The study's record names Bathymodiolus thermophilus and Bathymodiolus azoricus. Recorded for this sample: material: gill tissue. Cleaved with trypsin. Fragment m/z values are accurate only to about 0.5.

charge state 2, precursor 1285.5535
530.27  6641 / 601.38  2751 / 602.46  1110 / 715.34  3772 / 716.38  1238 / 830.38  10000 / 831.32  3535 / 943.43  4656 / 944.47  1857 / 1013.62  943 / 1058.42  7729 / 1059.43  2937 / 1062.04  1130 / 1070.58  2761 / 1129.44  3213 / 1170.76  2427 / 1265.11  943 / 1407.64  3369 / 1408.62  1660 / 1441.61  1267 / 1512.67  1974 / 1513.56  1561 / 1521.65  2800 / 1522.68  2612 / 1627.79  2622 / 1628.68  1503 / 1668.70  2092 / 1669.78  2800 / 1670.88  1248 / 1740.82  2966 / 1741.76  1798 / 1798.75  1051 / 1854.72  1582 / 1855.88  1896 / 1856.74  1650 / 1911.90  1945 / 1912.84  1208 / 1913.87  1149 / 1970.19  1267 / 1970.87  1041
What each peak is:
530.27  y4
601.38  y5 +A
715.34  y6 +N
830.38  y7 +D
943.43  y8 +I
1058.42  y9 +D
1129.44  y10 +A
1407.64  y12 +DY
1521.65  y13 +N
1668.70  y14 +F
1854.72  y16 +GE
1911.90  y17 +G
1070.58  y19++ +IN[Deamidated]
1170.76  y21++ +AE
716.38  b7
1441.61  b13
1512.67  b14 +A
1627.79  b15 +D
1740.82  b16 +I
602.46  y5 13C
831.32  y7 13C
944.47  y8 13C
1059.43  y9 13C
1408.62  y12 13C
1513.56  b14 13C
1522.68  y13 13C
1628.68  b15 13C
1741.76  b16 13C
1912.84  y17 13C
Likeliest peptide: VMAEIN[Deamidated]GGEFNDYADIDNAPEER
Assignment confidence: 55%
Other possibilities: VMAEINGGEFN[Deamidated]DYADIDNAPEER, probability 20%; something else, probability 25%